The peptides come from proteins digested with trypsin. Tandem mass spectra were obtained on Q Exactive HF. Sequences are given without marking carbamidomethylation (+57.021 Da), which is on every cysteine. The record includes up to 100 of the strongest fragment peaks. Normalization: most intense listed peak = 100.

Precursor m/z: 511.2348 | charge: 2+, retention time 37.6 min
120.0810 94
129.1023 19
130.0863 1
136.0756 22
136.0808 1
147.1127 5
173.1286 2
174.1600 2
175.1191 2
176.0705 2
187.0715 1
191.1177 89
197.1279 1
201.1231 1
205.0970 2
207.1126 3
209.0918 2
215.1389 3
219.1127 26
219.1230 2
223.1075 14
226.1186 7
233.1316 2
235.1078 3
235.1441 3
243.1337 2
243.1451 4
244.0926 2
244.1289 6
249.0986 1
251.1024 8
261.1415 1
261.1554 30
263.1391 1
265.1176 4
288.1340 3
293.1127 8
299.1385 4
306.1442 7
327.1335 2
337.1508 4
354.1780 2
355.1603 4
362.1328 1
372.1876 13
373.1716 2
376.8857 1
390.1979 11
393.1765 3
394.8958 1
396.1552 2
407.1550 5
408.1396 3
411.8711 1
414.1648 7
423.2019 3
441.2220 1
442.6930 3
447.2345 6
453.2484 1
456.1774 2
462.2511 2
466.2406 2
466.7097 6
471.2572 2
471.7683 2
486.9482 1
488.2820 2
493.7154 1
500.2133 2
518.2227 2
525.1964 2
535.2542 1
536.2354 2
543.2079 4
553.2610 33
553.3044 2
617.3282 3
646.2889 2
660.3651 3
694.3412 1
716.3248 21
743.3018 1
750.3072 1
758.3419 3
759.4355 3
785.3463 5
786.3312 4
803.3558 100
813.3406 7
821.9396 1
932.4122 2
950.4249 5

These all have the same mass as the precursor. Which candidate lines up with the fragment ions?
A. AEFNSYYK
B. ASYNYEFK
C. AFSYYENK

Candidate C, AFSYYENK. Compare the matched b and y ions: 2 for A, 2 for B and 9 for C.

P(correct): 99%
Peak annotations:
147.1127: y1
261.1554: y2
390.1979: y3
553.2610: y4
716.3248: y5
803.3558: y6
950.4249: y7
219.1127: b2
306.1442: b3
129.1023: y1-H2O
130.0863: y1-NH3
243.1451: y2-H2O
244.1289: y2-NH3
372.1876: y3-H2O
373.1716: y3-NH3
535.2542: y4-H2O
536.2354: y4-NH3
785.3463: y6-H2O
786.3312: y6-NH3
393.1765: y6-H2O^2
932.4122: y7-H2O
466.7097: y7-H2O^2
288.1340: b3-H2O
743.3018: b6-H2O
191.1177: a2
207.1126: int. FS-CO
223.1075: int. SY-CO
235.1078: int. FS
244.0926: int. EN
251.1024: int. SY
265.1176: int. YE-CO
293.1127: int. YE
299.1385: int. YY-CO
327.1335: int. YY
396.1552: int. SYY-H2O
407.1550: int. YEN
414.1648: int. SYY
456.1774: int. YYE
543.2079: int. SYYE
120.0810: Imm-F
136.0756: Imm-Y